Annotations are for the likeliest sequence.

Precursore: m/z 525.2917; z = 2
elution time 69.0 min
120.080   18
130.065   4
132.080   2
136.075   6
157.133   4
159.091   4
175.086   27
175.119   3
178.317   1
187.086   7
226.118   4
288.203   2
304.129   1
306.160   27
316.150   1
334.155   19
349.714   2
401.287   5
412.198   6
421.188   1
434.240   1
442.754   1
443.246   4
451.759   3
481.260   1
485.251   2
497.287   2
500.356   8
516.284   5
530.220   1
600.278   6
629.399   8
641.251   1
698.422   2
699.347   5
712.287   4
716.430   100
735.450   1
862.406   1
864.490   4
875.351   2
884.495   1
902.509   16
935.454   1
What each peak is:
175.119  y_1
288.203  y_2
401.287  y_3
500.356  y_4
629.399  y_5
716.430  y_6
902.509  y_7
451.759  y_7²⁺
334.155  b_2
421.188  b_3
698.422  y_6-H2O
349.714  y_6-H2O²⁺
884.495  y_7-H2O
442.754  y_7-H2O²⁺
443.246  y_7-NH3²⁺
306.160  a_2
516.284  p-H2O²⁺
316.150  internal-SEV
120.080  immonium F
159.091  immonium W
Match: FWSEVLIR
Conf.: 99%
Modified residues: none; Molecular formula: C51H76N12O12; Intensity explained: 71%; Cleavages seen: 7 of 7; Neutral mass: 1048.569 Da
Another precursor seems to contribute: HC(nem)FQAYVDYFR (3+), giving y_3 485.251, y_4 600.278, b_4 641.251, y_5 699.347, b_5 712.287, y_6 862.406, b_6 875.351

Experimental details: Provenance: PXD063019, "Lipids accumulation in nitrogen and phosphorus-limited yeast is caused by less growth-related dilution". Species in the dataset: Yarrowia lipolytica and Rhodotorula toruloides. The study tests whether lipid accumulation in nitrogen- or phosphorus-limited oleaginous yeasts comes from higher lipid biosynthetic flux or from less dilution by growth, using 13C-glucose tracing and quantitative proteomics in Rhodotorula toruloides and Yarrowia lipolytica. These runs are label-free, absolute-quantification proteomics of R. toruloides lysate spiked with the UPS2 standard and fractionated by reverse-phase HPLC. Sample conditions: strain: IFO0880; material: cells; method: label-free data-dependent acquisition, Orbitrap Fusion Lumos. The proteins had been digested by trypsin. Precursor fragmentation: HCD.